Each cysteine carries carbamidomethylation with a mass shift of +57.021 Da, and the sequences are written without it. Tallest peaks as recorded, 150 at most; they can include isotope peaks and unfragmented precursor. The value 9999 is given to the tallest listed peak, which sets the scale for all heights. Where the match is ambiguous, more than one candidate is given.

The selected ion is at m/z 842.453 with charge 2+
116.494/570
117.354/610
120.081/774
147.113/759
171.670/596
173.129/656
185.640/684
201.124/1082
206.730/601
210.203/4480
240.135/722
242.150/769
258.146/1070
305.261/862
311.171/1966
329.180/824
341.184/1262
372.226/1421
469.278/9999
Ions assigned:
y1+ +K: 147.113
y3+ +PQ: 372.226
y4+ +P: 469.278
b3+ +AGI: 242.150
b4+ +S: 329.180
y2-NH3+: 258.146
b4-H2O+: 311.171
internal IS-CO: 173.129
internal IS: 201.124
Rank 1: AGISIAIDDM(ox)LVPPQK (probable)
PTMs: oxidation on M10; Elemental formula: C74H126N18O24S; Calculated monoisotopic mass: 1682.8913 Da; Matched intensity: 62%; Bond coverage: 5 of 15; From protein: DNA-directed RNA polymerase subunit beta' (rpoC, Q0K607); Position in protein: 641-656; Protein's organism: Cupriavidus necator; Neutral mass: 1682.891 Da; Residues whose order the peaks leave open: A1-I3, I5-V12, P14-Q15

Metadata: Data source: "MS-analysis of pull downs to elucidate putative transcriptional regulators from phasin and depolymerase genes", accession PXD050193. The sample was taken from Cupriavidus necator H16. Conditions of this sample: strain: Re2058/pCB113 (derived from H16); material: promoter pull-down eluate from crude protein extract; medium: mineral salts medium with canola oil and urea; treatment: promoter DNA pull-down. Protein cleavage by trypsin. Spectra were acquired on Q Exactive HF. Processing: isotope clusters collapsed and converted to charge 1; other peaks left as measured.